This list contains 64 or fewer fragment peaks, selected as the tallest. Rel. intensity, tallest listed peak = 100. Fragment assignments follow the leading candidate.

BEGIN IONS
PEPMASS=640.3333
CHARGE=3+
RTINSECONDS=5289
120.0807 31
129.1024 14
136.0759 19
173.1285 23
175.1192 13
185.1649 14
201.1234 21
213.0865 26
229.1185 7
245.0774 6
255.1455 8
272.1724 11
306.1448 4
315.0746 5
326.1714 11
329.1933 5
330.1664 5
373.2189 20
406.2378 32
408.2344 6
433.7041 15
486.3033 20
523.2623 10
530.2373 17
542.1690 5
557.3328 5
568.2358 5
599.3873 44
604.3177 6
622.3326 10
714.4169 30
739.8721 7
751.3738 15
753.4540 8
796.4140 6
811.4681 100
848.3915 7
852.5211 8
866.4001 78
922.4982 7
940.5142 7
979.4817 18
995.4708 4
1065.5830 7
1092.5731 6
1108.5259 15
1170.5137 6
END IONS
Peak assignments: y(1) = 175.1192; y(2) = 272.1724; y(3) = 373.2189; y(4) = 486.3033; y(5) = 599.3873; y(6) = 714.4169; y(7) = 811.4681; y(7)++ = 406.2378; y(8) = 940.5142; b(5) = 523.2623; b(6) = 622.3326; b(7) = 751.3738; b(8) = 866.4001; b(8)++ = 433.7041; b(9) = 979.4817; b(10) = 1108.5259; y(2)-NH3 = 255.1455; y(8)-H2O = 922.4982; b(6)-H2O = 604.3177; b(8)-H2O = 848.3915; int(VE-CO) = 201.1234; int(PD) = 213.0865; int(VE) = 229.1185; int(ED) = 245.0774; int(PDL) = 326.1714
Candidate sequences:
1. ALNHSVEDIEPDLLTPR (prob. 99%)
Modified residues: none; Formula: C83H135N23O29; Bond coverage: 12 of 16; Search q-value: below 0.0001; Protein match: Zinc finger CCCH domain-containing protein 7A (ZC3H7A, Q8IWR0); Neutral mass: 1917.978 Da; Residues the ladder does not order: A1-S5

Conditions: The biological material was derived from Homo sapiens. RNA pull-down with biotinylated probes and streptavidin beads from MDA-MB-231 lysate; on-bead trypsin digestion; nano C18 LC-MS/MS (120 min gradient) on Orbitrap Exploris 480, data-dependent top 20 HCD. Digestion of the proteins employed trypsin. Measured on Orbitrap Exploris 480 (HCD).